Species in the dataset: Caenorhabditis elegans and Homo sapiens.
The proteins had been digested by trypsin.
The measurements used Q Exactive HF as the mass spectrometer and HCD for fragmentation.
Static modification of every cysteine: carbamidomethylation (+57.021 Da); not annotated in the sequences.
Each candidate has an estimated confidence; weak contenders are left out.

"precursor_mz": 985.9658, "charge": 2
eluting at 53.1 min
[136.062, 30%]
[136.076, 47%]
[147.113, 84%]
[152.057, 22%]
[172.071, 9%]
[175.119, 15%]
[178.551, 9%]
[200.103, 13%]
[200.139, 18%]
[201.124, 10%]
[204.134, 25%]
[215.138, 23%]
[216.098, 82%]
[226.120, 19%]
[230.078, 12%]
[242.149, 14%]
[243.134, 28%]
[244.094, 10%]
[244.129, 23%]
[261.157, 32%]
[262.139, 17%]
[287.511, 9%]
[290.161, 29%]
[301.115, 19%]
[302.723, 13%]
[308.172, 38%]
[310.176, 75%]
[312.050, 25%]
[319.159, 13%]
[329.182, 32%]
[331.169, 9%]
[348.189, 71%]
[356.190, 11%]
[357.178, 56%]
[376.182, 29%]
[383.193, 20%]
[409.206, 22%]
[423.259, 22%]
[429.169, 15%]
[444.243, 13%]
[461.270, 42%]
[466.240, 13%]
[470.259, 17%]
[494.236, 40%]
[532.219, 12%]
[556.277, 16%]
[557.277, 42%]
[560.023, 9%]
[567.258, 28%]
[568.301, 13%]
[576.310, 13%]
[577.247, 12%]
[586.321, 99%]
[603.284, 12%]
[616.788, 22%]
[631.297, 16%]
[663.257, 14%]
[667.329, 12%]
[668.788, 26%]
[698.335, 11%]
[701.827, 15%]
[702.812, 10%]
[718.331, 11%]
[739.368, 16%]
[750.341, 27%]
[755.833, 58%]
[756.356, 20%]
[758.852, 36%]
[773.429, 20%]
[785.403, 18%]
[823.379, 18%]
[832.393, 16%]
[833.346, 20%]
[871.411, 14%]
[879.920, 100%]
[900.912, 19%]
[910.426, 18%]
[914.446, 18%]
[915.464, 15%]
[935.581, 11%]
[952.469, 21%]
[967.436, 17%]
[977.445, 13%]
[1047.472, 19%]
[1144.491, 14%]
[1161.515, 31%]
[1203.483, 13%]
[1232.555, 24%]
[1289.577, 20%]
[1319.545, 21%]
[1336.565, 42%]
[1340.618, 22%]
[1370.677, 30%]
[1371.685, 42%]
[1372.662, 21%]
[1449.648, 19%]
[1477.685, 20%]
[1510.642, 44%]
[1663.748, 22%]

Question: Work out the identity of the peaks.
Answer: y(1)+ 147.11, y(3)+ 348.19, b(15)++ 755.83, imm Y 136.08, b(15)+ 1510.64, y(4)+ 461.27, b(5)+ 494.24, b(3)+ 308.17, y(2)+ 261.16, b(3)-H2O+ 290.16, b(12)++ 567.26, b(13)+ 1232.56, y(2)-NH3+ 244.13, y(16)+ 1663.75, y(13)+ 1340.62, b(13)++ 616.79, y(9)+ 952.47, y(14)+ 1477.69, b(8)+ 833.35, y(17)++ 900.91, y(16)-H2O++ 823.38, b(6)+ 631.30, y(16)++ 832.39, y(6)+ 739.37, y(4)-NH3+ 444.24, parent-NH3++ 977.45, y(5)+ 576.31, a(5)+ 466.24, b(7)+ 718.33

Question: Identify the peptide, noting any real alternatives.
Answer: GIHGEHSDSVGGVYDISNK (confidence 0.99)